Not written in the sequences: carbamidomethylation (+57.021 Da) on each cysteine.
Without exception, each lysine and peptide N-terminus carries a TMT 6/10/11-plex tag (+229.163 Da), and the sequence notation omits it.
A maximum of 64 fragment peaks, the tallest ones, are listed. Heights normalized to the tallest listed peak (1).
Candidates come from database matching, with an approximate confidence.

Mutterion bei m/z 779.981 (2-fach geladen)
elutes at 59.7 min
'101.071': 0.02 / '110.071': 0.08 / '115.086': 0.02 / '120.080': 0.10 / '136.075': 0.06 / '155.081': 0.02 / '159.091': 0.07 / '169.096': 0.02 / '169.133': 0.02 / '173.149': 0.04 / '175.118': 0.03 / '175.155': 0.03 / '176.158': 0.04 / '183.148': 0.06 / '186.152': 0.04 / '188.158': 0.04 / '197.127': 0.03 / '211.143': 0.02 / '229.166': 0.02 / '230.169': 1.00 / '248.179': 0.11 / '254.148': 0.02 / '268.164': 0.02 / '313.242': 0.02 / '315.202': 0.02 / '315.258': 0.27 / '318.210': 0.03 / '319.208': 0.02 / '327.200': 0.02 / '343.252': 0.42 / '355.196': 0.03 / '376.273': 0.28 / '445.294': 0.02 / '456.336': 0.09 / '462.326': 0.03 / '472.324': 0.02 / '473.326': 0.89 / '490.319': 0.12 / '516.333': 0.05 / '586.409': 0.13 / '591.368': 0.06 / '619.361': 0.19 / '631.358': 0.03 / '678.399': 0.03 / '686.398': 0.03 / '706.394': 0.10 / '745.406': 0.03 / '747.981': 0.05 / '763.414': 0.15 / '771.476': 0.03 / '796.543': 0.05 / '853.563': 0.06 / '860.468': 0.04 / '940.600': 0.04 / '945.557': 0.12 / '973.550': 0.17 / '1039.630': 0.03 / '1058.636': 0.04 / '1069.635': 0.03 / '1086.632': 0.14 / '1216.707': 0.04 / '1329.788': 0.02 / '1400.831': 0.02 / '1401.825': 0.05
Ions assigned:
230.17 → cleaved tag
473.33 → y_2
343.25 → b_1
376.27 → y_1
315.26 → a_1
619.36 → b_3
973.55 → b_7
763.41 → b_5
1086.63 → b_8
586.41 → y_3
490.32 → b_2
945.56 → a_7
120.08 → F immonium
706.39 → b_4
591.37 → a_3
853.56 → y_6
183.15 → internal PI-CO
796.54 → y_5
1216.71 → y_9
940.60 → y_7
1058.64 → a_8
860.47 → b_6
745.41 → b_5-H2O
678.40 → a_4
462.33 → a_2
1069.64 → y_8
355.20 → internal SGPI
155.08 → internal GP
211.14 → internal PI
268.16 → internal GPI
Sequence: IFESGPILPK [very strong]
Mods: only the fixed ones
Monoisotopic mass: 1557.9536 Da
Share of listed intensity explained: 79%
Cleavages seen: 9 of 9
Protein's organism: Mus musculus
Measured neutral mass: 1557.947 Da
Order not shown by the fragments: none

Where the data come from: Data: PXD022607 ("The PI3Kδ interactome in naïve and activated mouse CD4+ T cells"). Organism: Mus musculus. Sample conditions: material: CD4+ T cell blasts; extract: streptavidin affinity purification; mixed: p110δ-AviTag vs control pull-down, unstimulated vs TCR-stimulated. Digestion enzyme: trypsin. The instrument was Q Exactive Plus, and the fragmentation method was HCD.